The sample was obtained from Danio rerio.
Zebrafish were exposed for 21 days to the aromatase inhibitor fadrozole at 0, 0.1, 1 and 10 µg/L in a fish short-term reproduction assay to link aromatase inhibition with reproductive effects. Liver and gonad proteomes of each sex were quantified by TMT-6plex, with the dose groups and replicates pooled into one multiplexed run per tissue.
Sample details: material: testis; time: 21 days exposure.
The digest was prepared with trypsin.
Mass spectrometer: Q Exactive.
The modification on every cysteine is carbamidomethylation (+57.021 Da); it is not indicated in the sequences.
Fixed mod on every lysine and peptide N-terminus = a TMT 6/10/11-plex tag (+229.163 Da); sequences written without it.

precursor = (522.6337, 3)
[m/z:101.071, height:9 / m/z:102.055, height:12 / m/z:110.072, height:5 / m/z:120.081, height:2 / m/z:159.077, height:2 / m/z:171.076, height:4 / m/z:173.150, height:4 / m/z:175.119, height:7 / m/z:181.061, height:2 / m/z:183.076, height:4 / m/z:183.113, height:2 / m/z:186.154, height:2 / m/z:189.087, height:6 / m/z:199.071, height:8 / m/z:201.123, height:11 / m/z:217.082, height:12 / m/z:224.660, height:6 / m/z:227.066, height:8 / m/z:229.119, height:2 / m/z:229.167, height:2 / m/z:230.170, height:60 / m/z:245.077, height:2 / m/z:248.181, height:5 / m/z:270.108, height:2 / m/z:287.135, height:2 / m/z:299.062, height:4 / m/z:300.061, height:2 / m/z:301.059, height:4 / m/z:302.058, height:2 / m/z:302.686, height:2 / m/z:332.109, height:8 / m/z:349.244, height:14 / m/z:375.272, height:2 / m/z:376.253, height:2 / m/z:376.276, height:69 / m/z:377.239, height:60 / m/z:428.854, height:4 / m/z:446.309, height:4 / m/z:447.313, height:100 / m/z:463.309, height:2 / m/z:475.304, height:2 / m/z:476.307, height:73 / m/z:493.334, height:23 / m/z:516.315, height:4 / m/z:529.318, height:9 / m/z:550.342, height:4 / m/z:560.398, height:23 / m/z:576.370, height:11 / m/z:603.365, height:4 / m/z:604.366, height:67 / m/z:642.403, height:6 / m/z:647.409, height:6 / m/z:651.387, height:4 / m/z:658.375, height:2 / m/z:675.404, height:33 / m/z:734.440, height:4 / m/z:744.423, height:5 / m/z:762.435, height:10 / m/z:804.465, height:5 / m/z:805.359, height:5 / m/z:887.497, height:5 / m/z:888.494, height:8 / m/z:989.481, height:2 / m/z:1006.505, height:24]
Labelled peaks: y1 +K at 376.276, y2 +A at 447.313, y3 +L at 560.398, y5 +ED at 804.465, b1 +F at 377.239, b2 +V at 476.307, b3 +Q at 604.366, b4 +A at 675.404, b5 +S at 762.435, b7 +ED at 1006.505, b4-NH3 at 658.375, b5-H2O at 744.423, b7-NH3 at 989.481, a1 at 349.244, a3 at 576.370, a4 at 647.409, a5 at 734.440, AS internal at 159.077, SE-CO internal at 189.087, SE-H2O internal at 199.071, DL-CO internal at 201.123, SE internal at 217.082, ED-H2O internal at 227.066, DL internal at 229.119, ED internal at 245.077, QAS internal at 287.135, SED internal at 332.109, Imm-Q at 101.071, Imm-E at 102.055, Imm-F at 120.081, whole tag at 230.170
Best hit: FVQASEDLAK, 0.99
Modifications: only the fixed ones | Calculated monoisotopic mass: 1564.8867 Da | Precursor mass error: -4.7 ppm | Observed mass: 1564.879 Da